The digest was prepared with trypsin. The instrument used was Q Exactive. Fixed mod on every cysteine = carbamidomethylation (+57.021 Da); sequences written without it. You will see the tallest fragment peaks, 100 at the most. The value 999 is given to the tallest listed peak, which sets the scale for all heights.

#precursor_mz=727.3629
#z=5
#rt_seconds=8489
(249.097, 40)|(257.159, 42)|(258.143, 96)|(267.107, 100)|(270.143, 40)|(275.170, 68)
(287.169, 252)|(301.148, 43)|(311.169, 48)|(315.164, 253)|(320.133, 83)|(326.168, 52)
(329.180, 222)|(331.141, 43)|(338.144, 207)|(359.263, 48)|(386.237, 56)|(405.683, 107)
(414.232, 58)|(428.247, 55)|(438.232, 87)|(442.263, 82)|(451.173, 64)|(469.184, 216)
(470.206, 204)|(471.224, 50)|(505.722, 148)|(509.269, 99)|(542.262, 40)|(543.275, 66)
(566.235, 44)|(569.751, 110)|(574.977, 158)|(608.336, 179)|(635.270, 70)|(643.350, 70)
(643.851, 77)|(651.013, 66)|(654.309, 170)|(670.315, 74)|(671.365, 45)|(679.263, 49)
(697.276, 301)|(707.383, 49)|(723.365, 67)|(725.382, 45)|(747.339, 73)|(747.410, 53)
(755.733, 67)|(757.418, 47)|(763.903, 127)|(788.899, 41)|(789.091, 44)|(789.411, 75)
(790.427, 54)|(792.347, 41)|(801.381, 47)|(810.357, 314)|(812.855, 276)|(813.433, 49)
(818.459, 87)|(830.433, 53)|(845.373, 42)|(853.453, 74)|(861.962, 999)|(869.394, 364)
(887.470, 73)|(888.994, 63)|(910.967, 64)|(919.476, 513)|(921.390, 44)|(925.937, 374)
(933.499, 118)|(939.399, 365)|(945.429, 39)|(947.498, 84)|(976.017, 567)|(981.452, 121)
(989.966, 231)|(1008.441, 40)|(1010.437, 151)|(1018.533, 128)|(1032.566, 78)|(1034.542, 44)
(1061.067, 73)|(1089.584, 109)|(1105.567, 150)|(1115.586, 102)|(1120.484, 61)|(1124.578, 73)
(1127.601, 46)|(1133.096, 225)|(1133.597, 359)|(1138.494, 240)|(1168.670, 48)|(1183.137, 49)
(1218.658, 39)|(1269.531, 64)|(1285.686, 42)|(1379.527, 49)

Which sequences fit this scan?
EHAMPMLEAQMVSGGIIDPVNSHRVPIDVAYQK
Reliability: high

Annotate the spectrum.
| m/z | ion |
|---|---|
| 275.170 | y2 |
| 438.232 | y3 |
| 509.269 | y4 |
| 608.336 | y5 |
| 723.365 | y6 |
| 933.499 | y8 |
| 1032.566 | y9 |
| 763.903 | y13++ |
| 813.433 | y14++ |
| 861.962 | y15++ |
| 574.977 | y15+++ |
| 919.476 | y16++ |
| 976.017 | y17++ |
| 651.013 | y17+++ |
| 1061.067 | y19++ |
| 1089.584 | y20++ |
| 1133.096 | y21++ |
| 755.733 | y21+++ |
| 267.107 | b2 |
| 338.144 | b3 |
| 469.184 | b4 |
| 566.235 | b5 |
| 697.276 | b6 |
| 810.357 | b7 |
| 405.683 | b7++ |
| 939.399 | b8 |
| 470.206 | b8++ |
| 1010.437 | b9 |
| 505.722 | b9++ |
| 1138.494 | b10 |
| 569.751 | b10++ |
| 1269.531 | b11 |
| 635.270 | b11++ |
| 257.159 | y2-H2O |
| 258.143 | y2-NH3 |
| 853.453 | y15-NH3++ |
| 910.967 | y16-NH3++ |
| 1124.578 | y21-NH3++ |
| 249.097 | b2-H2O |
| 320.133 | b3-H2O |
| 451.173 | b4-H2O |
| 679.263 | b6-H2O |
| 792.347 | b7-H2O |
| 921.390 | b8-H2O |
| 1120.484 | b10-H2O |
| 301.148 | internal-VNS |
| 311.169 | internal-PVN |
| 315.164 | internal-SGGI |
| 326.168 | internal-IDP |
| 331.141 | internal-AQM |
| 471.224 | internal-PMLE |
| 542.262 | internal-PMLEA |
| 670.315 | internal-PMLEAQ |
| 1133.597 | y21++ 13C |

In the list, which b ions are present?
b2, b3, b4, b5, b6, b7, b8, b9, b10 and b11.

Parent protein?
Plectin b (LOC115567390, A0A671WSJ2), residues 3503 to 3535.

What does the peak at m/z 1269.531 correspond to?
mz=1269.531; ion=b11; description=the first 11 residues (EHAMPMLEAQM), charge 1+

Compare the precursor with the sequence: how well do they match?
theoretical_mz=727.3663; error=-4.6 ppm.